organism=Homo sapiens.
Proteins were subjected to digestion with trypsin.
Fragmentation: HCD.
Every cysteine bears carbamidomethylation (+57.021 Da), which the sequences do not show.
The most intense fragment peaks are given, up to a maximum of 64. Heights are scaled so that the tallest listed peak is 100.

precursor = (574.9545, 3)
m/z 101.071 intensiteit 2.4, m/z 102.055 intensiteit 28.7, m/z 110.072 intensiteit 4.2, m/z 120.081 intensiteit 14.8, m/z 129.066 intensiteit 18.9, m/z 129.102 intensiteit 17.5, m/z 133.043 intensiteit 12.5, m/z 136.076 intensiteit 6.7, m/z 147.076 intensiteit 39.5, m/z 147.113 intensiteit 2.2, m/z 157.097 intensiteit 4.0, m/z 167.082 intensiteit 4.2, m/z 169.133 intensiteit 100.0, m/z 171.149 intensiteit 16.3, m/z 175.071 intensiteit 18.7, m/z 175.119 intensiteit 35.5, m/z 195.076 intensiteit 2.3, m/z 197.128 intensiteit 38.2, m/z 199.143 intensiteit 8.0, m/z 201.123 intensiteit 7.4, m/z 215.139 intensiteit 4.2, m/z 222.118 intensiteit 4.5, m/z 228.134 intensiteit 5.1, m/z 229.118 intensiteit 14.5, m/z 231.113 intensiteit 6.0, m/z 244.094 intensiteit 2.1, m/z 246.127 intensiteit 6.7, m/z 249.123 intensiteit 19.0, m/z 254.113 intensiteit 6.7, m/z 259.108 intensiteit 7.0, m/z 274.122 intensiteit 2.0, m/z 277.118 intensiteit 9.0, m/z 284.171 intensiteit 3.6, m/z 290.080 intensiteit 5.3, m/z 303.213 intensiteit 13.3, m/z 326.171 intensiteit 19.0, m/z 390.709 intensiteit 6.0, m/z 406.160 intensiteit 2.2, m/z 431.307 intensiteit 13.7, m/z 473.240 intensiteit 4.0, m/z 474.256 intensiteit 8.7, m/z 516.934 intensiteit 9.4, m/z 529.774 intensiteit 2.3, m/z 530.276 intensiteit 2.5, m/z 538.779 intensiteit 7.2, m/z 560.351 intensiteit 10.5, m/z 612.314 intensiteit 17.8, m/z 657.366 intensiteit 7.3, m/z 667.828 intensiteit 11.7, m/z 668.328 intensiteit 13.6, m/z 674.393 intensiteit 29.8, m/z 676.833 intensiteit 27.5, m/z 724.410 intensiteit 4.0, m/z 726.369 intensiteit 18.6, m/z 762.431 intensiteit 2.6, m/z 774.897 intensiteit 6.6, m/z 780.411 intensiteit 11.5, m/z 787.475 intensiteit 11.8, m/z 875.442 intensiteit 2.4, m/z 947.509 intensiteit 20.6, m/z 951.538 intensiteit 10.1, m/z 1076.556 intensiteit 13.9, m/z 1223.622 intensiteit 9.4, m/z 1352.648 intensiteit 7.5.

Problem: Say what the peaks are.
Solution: 102.055 Imm-E | 120.081 Imm-F | 133.043 Imm-C(cam) | 147.076 a2 | 169.133 PV-CO internal | 175.071 b2 | 175.119 y1 | 197.128 PV internal | 201.123 VE-CO internal | 228.134 IN internal | 229.118 VE internal | 244.094 NE internal | 246.127 CI-CO internal | 249.123 EF-CO internal | 254.113 b3-H2O | 259.108 EF-H2O internal | 274.122 CI internal | 277.118 EF internal | 290.080 EC internal | 303.213 y2 | 326.171 PVE internal | 406.160 EFE internal | 431.307 y3 | 473.240 PVEF internal | 474.256 y7 2+ | 516.934 y12 3+ | 529.774 y8-H2O 2+ | 530.276 y8-H2O 2+ 13C | 538.779 y8 2+ | 560.351 y4 | 612.314 y9 2+ | 657.366 y5-NH3 | 667.828 y10-H2O 2+ | 668.328 y10-NH3 2+ | 674.393 y5 | 676.833 y10 2+ | 726.369 y11 2+ | 774.897 y12 2+ | 787.475 y6 | 947.509 y7 | 1076.556 y8 | 1223.622 y9 | 1352.648 y10

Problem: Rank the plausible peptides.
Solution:
  SSPVEFECINEKKR	confident, 99%